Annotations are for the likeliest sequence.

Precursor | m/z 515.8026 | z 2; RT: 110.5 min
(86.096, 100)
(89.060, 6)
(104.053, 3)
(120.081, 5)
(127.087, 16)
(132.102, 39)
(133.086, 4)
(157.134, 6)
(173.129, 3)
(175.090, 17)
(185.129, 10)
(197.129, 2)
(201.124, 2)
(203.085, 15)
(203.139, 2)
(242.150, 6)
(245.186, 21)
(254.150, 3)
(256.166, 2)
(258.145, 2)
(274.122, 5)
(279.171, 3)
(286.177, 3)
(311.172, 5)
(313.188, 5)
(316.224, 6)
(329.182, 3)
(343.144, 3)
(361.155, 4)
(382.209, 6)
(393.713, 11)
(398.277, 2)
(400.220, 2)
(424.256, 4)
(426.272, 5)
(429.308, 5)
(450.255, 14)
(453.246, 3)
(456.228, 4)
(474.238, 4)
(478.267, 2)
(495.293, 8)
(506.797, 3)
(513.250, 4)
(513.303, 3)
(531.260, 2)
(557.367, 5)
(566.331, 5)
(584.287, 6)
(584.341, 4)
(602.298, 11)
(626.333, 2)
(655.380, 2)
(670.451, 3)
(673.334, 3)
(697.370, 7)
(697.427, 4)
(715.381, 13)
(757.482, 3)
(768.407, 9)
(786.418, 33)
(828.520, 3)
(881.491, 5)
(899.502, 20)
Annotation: 86.096 is L/I immonium, 132.102 is y1, 786.418 is b9, 245.186 is y2, 899.502 is b10, 175.090 is a2, 203.085 is b2, 715.381 is b8, 602.298 is b7, 185.129 is internal-AL, 768.407 is b9-H2O, 697.370 is b8-H2O, 242.150 is internal-LGA, 584.287 is b7-H2O, 157.134 is internal-AL-CO, 316.224 is y3, 313.188 is internal-GALA, 274.122 is b3, 881.491 is b10-H2O, 557.367 is y6, 429.308 is y4, 513.250 is b6-H2O, 474.238 is b5, 456.228 is b5-H2O, 361.155 is b4, 173.129 is internal-SL-CO, 828.520 is y9, 670.451 is y7, 343.144 is b4-H2O, 506.797 is precursor-H2O++, 104.053 is M immonium, 329.182 is internal-ASLG, 757.482 is y8, 531.260 is b6, 201.124 is internal-SL, 258.145 is internal-SLG, 256.166 is internal-ALA
First choice: AMASLGALALL [99%]
Molecular formula: C46H83N11O13S; Explained intensity: 75%; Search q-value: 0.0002; Protein's organism: Homo sapiens; Observed mass: 1029.591 Da

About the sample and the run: Sample origin: Homo sapiens. Experimental condition: run type: fraction series; strain: SK-N-MC expressing HLA-A*02:01; material: cells; health: Ewing sarcoma; treatment: interferon gamma; dose: 100 IU/mL; time: 24 h; extract: HLA class I peptides (bb7.2 immunoprecipitation); fraction: 4. The samples were not digested with a protease. Peptides were fragmented with HCD and the spectra were recorded on Orbitrap Fusion.